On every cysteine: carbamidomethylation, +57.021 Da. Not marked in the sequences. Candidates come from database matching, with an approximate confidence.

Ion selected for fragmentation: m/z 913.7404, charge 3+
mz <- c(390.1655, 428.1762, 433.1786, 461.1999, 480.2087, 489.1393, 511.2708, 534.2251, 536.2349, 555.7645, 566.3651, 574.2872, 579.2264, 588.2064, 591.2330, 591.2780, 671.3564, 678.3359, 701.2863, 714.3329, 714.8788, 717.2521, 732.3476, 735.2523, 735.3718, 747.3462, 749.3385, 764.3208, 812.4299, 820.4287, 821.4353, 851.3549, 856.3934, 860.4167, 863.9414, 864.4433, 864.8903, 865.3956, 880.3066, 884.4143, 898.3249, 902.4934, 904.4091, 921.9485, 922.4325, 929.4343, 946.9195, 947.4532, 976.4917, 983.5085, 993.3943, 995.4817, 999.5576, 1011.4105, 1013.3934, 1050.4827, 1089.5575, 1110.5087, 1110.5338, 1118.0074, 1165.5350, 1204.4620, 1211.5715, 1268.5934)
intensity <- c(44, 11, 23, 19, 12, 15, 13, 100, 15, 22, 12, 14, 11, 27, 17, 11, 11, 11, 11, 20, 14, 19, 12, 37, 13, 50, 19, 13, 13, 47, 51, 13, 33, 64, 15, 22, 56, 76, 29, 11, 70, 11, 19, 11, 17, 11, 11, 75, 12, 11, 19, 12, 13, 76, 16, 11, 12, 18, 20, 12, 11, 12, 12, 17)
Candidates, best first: {"DGSCSVEYIPYEAGTYSLNVTYGGH": "fairly high, 90%"}
Modified residues: only the fixed ones | Intensity explained: 60% | Bonds covered: 11 of 24 | Protein: Filamin-A (FLNA, P21333) | Location: 1407-1431 | Observed mass: 2738.199 Da
Fragment assignments:
| m/z | ion |
|---|---|
| 534.2251 | y(5) |
| 865.3956 | y(16)(2+)+i |
| 1011.4105 | b(9) |
| 947.4532 | y(9) |
| 898.3249 | b(8) |
| 860.4167 | y(8) |
| 864.8903 | y(16)(2+) |
| 747.3462 | y(7) |
| 390.1655 | int. PYE |
| 735.2523 | b(7) |
| 856.3934 | y(16)-17(2+) |
| 880.3066 | b(8)-18 |
| 588.2064 | b(6)-18 |
| 433.1786 | y(4) |
| 555.7645 | y(10)(2+) |
| 1110.5338 | y(10) |
| 461.1999 | int. PYEA |
| 717.2521 | b(7)-18 |
| 993.3943 | b(9)-18 |
| 1268.5934 | y(12) |
| 489.1393 | b(5)-18 |
| 1211.5715 | y(11) |
| 929.4343 | y(9)-18 |

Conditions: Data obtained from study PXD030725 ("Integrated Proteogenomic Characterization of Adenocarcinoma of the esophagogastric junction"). This sample is of Homo sapiens origin. Sample details: material: esophagogastric junction tissue. Digest: trypsin. The mass spectrometer was autoflex.